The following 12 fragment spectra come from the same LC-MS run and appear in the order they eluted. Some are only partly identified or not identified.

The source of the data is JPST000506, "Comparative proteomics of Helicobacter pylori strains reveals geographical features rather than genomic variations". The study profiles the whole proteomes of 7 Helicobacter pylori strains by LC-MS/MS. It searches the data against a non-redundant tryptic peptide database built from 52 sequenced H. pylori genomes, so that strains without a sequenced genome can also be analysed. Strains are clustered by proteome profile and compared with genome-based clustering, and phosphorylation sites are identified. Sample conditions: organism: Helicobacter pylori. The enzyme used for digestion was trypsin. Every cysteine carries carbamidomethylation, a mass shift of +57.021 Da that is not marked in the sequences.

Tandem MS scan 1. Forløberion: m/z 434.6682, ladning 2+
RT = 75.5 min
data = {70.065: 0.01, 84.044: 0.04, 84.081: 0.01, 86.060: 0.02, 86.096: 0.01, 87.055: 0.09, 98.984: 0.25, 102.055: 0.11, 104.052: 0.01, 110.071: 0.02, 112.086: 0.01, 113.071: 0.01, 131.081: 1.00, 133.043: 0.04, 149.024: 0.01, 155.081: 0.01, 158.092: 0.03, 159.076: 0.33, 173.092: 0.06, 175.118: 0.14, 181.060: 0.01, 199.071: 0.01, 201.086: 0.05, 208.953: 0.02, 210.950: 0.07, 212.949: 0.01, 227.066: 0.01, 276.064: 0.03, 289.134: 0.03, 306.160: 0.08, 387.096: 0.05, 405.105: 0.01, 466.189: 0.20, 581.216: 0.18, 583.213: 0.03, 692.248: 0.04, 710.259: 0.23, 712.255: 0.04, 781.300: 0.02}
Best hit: no confident match

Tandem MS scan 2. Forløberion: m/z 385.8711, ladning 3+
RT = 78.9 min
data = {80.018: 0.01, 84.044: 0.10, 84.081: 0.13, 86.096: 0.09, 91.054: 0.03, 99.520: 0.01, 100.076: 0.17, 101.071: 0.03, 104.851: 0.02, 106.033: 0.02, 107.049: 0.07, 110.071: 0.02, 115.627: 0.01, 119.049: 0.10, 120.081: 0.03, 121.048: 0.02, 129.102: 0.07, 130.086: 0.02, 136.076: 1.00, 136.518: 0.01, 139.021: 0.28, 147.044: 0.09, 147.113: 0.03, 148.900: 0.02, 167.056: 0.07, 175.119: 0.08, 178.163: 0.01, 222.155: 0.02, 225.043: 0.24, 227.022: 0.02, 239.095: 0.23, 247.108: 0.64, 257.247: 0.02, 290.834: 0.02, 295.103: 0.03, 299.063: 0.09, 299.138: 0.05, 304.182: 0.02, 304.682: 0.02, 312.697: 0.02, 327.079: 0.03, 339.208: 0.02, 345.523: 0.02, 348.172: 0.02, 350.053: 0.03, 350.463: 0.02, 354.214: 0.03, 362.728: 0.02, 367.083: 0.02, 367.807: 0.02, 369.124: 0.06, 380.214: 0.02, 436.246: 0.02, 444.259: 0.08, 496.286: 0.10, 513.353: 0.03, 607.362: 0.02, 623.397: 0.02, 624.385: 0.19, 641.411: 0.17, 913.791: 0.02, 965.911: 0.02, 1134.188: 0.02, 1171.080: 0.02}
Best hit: no reliable match

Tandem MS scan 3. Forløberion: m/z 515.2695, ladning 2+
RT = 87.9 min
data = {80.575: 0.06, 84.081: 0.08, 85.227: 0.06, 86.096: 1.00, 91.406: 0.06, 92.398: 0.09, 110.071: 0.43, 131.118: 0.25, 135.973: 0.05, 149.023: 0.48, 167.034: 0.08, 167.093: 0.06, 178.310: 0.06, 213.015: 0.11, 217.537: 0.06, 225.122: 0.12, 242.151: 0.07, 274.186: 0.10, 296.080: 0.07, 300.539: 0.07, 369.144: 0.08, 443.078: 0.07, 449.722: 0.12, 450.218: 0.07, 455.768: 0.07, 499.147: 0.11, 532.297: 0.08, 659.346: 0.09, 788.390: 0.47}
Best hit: IQEQVQER
Confidence: tentative, 45%
Close rivals: another sequence or form [tentative, 55%]
Peak labels:
immonium L/I 86.096
y6 788.390
b2-NH3 225.122
y7-H2O++ 449.722
y5 659.346
b2 242.151
y7-NH3++ 450.218

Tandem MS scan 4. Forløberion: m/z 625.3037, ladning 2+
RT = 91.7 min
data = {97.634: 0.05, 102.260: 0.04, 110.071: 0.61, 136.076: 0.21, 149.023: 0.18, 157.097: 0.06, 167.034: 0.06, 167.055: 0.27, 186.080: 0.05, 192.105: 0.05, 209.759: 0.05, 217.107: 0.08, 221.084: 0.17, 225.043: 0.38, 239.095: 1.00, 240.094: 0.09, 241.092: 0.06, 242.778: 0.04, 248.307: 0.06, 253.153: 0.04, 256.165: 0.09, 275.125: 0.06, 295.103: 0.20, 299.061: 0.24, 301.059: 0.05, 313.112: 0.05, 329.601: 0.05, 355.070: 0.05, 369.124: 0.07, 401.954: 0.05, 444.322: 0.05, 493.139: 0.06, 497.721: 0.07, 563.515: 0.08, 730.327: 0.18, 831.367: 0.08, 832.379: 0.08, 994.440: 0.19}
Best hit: unidentified

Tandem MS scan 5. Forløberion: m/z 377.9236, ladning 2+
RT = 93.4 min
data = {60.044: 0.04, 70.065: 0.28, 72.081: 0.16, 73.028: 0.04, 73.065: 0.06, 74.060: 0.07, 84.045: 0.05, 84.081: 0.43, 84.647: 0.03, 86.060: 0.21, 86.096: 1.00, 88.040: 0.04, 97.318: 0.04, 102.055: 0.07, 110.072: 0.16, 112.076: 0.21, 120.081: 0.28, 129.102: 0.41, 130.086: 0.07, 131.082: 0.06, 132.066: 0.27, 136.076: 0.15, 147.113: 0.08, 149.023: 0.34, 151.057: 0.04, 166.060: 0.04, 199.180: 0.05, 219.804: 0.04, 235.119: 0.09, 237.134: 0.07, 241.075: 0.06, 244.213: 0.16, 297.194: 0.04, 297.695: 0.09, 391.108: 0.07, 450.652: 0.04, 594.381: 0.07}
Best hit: no peptide assigned

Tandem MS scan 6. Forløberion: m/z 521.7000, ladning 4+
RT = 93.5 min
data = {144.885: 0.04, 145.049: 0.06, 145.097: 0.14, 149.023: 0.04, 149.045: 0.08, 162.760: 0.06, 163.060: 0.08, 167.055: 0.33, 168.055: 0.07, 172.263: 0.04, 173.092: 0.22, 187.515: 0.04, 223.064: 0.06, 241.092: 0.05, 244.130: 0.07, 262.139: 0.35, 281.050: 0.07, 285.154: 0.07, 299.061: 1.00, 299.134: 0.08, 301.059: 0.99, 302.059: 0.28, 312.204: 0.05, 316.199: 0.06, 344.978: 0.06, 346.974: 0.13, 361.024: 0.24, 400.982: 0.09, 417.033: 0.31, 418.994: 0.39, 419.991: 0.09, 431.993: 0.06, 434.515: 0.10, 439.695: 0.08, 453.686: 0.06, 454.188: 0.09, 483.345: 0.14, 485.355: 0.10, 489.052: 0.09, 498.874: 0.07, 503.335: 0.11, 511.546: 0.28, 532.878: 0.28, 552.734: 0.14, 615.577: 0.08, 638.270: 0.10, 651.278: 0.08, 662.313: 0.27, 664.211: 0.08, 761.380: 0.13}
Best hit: no reliable match

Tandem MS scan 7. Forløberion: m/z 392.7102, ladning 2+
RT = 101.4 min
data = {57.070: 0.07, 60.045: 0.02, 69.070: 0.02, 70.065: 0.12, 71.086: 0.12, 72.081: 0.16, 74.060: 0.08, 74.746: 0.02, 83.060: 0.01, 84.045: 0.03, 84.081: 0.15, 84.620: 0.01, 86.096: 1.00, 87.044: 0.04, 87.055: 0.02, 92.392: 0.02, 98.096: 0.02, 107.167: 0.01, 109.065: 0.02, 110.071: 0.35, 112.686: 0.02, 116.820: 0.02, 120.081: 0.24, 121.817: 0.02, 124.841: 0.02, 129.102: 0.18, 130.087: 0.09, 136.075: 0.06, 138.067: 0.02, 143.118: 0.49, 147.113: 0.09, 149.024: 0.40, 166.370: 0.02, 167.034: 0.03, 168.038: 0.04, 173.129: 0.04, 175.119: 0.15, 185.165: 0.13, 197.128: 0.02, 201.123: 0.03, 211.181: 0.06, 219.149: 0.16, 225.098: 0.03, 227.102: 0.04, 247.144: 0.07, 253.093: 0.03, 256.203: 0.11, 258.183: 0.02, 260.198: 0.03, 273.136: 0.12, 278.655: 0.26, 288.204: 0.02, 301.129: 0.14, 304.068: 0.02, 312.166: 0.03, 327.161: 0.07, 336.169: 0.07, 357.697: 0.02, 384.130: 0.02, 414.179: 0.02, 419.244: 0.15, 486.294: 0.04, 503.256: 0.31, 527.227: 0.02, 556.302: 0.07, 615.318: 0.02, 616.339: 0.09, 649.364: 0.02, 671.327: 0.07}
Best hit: not identified

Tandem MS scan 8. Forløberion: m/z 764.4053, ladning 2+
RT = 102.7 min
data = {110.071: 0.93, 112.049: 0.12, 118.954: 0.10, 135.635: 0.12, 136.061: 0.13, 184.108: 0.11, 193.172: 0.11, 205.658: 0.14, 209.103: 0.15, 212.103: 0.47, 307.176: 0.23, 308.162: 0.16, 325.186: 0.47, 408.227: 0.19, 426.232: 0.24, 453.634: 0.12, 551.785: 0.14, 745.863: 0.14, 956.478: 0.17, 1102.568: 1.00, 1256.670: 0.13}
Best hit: NPLTPTNHANHAIK
Confidence: tentative, 60%
Close rivals: another sequence or form [tentative, 40%]
Peak labels:
y10 1102.568
immonium H 110.071
b2 212.103
b3 325.186
b4 426.232
b3-H2O 307.176
b4-H2O 408.227
b3-NH3 308.162
internal-HA 209.103
y10++ 551.785
a2 184.108

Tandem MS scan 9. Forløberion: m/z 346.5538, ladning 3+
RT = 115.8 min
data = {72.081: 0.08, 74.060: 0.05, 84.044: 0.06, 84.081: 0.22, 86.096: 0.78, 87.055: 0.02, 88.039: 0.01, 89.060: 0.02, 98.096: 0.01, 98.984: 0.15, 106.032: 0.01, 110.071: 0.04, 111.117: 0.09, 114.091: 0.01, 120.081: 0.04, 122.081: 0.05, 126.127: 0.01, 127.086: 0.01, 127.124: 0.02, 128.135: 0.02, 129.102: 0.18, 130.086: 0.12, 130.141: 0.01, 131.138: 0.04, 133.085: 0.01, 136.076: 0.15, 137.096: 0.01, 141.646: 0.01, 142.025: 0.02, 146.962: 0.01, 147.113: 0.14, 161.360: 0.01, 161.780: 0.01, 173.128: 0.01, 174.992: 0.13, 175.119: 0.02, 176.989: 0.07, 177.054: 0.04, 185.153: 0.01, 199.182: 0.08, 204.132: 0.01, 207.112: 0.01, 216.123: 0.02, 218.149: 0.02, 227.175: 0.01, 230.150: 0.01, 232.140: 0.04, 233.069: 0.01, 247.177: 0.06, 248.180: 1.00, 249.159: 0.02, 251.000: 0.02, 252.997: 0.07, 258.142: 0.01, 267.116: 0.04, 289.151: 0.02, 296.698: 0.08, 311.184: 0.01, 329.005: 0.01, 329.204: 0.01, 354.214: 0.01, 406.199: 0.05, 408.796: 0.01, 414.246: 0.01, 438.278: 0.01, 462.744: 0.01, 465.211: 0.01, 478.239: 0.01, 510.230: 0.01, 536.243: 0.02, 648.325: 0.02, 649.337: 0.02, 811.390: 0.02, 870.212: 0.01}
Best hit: not identified

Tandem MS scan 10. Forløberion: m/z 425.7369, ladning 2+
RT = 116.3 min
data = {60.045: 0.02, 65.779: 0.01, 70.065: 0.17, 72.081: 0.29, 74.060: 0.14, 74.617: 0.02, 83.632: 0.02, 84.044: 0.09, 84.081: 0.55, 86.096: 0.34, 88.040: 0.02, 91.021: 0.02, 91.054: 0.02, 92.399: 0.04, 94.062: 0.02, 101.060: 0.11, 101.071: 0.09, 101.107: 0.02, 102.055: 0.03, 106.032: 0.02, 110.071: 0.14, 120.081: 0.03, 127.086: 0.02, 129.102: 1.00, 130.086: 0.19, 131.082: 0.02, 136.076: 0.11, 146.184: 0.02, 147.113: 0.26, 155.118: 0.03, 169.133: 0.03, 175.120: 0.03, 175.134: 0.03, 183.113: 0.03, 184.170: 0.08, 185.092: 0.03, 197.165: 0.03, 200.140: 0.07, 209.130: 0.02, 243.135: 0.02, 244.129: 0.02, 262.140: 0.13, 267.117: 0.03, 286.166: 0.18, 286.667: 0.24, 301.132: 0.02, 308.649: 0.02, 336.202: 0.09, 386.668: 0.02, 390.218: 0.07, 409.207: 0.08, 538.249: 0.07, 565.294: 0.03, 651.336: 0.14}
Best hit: AKIEFDK
Confidence: confident, 98%
Close rivals: -
Modified residues: none | Bonds covered: 6 of 6
Peak labels:
y1-H2O 129.102
immonium K-NH3 84.081
immonium L/I 86.096
y1 147.113
y1-NH3 130.086
b5-H2O++ 286.166
y5 651.336
y2 262.140
immonium E-H2O 84.044
y3 409.207
y6++ 390.218
b2 200.140
y4 538.249
immonium F 120.081
immonium E 102.055
b2-NH3 183.113
immonium D 88.040
y2-H2O 244.129
immonium K 101.107

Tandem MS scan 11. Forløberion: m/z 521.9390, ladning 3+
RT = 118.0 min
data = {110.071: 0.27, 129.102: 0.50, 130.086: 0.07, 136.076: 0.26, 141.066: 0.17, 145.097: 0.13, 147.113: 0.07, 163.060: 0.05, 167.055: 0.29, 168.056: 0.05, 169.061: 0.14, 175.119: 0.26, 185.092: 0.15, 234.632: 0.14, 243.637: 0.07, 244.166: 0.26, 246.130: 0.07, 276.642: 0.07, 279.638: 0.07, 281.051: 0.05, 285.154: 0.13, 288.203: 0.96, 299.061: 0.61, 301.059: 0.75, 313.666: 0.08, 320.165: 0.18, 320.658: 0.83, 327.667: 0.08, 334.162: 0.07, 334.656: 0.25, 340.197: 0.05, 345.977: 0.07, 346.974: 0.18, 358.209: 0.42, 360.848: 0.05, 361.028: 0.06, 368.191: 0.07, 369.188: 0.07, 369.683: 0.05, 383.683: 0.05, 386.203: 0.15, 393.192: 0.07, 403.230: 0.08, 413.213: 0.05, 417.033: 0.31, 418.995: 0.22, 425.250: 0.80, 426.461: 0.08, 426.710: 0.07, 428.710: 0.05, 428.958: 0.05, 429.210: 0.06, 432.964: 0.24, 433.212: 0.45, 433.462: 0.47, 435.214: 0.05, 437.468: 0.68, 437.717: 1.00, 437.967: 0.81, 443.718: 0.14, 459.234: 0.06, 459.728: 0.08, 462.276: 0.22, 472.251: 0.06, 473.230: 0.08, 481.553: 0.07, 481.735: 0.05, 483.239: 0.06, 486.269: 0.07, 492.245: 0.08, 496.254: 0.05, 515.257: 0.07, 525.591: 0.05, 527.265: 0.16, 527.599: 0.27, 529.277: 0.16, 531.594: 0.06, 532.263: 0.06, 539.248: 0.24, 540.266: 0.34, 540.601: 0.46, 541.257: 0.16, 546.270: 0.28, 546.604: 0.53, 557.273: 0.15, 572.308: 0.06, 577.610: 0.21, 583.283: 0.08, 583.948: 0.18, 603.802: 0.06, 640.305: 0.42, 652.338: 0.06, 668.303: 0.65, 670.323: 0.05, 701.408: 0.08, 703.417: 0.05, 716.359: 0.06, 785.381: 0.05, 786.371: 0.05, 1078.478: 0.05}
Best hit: ATKVDGIYDKDPNK
Confidence: fairly confident, 90%
Close rivals: -
Modified residues: none | Bonds covered: 6 of 13 | Protein's organism: Helicobacter pylori
Peak labels:
y1-H2O 129.102
y3 358.209
immonium Y 136.076
a2 145.097
y4 473.230
y1 147.113
y1-NH3 130.086
y6 716.359
b12++ 652.338
b11++ 603.802
b6 572.308
y3-H2O 340.197

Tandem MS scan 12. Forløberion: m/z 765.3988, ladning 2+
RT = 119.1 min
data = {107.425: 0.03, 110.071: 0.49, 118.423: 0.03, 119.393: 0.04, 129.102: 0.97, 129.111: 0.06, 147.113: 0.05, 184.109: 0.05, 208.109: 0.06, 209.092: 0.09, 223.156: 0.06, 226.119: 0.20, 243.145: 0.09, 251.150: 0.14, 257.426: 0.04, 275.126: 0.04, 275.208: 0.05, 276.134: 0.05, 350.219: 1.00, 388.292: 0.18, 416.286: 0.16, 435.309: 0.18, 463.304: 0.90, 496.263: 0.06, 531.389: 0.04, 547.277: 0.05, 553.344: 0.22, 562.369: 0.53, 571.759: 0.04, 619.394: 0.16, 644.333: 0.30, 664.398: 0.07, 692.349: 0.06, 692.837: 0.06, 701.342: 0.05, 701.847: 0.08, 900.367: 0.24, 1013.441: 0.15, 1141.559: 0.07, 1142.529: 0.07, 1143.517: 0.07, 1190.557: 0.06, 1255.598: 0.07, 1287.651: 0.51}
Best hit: KNPGGYCHIDLKK
Confidence: fairly confident, 90%
Close rivals: -
Modified residues: only the fixed ones | Bonds covered: 5 of 12
Peak labels:
y1-H2O 129.102
y11 1287.651
immonium H 110.071
y11++ 644.333
b2-NH3 226.119
y3 388.292
b2 243.145
y12++ M+1 701.847
b11 1255.598
y12-NH3++ 692.837
b12++ 692.349
y2 275.208
y1 147.113
y12++ 701.342
b10++ 571.759